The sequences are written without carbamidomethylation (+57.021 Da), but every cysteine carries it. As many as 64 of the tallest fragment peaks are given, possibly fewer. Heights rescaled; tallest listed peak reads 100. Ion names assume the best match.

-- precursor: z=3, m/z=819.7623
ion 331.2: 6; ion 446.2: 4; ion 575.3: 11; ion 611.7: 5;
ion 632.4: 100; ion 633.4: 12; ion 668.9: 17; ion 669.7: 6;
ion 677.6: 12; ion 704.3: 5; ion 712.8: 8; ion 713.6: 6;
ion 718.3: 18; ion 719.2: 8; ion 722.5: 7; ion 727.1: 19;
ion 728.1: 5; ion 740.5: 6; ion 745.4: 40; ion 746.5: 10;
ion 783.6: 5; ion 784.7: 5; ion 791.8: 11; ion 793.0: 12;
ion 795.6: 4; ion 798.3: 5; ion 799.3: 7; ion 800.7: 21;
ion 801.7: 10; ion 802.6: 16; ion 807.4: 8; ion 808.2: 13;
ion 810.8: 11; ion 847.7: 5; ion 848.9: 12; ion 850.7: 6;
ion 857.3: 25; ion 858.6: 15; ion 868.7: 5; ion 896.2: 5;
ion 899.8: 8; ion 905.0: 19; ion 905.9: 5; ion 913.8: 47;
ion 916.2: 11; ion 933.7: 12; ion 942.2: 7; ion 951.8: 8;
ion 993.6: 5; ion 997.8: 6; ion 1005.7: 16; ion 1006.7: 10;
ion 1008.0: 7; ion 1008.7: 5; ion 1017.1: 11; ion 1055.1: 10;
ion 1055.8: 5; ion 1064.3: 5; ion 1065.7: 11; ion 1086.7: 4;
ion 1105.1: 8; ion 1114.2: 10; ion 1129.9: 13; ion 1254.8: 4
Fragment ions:
331.2 → y_3+ +VGR
446.2 → y_4+ +D
575.3 → y_5+ +E
632.4 → y_6+ +G
745.4 → y_7+ +L
858.6 → y_8+ +I
1005.7 → y_9+ +F
795.6 → y_14++
916.2 → y_16++ +LQ
951.8 → y_17++ +A
1065.7 → y_19++ +DL
1129.9 → y_20++ +Q
740.5 → b_7+
677.6 → b_12++
727.1 → b_13++ +V
800.7 → b_14++ +F
857.3 → b_15++ +I
913.8 → b_16++ +L
942.2 → b_17++ +G
1064.3 → b_19++ +ED
1086.7 → y_10-H2O+
1055.1 → b_19-H2O++
633.4 → y_6+ isotope
746.5 → y_7+ isotope
Putative IDs:
* QAQDLALQQNKDVFILGEDVGR | near certain, 99%
Monoisotopic mass: 2456.2660 Da
Precursor mass error: -0.4 ppm
Bonds covered: 14 of 21
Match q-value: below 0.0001
Source protein: Pyruvate dehydrogenase E1 component subunit beta (NWMN_1422, A0A0H3KGN6)
Protein positions: 12-33
Stretches of unproven order: Q1-A2, D4-L5, Q9-D12, V20-R22

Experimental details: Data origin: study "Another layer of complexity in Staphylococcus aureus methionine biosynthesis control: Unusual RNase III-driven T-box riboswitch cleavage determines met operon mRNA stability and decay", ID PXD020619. Source species: Staphylococcus aureus subsp. aureus str. Newman. Enzyme used for proteolysis: trypsin. The spectra were recorded with CID fragmentation. Low-resolution MS/MS; allow 0.5 m/z on fragment masses.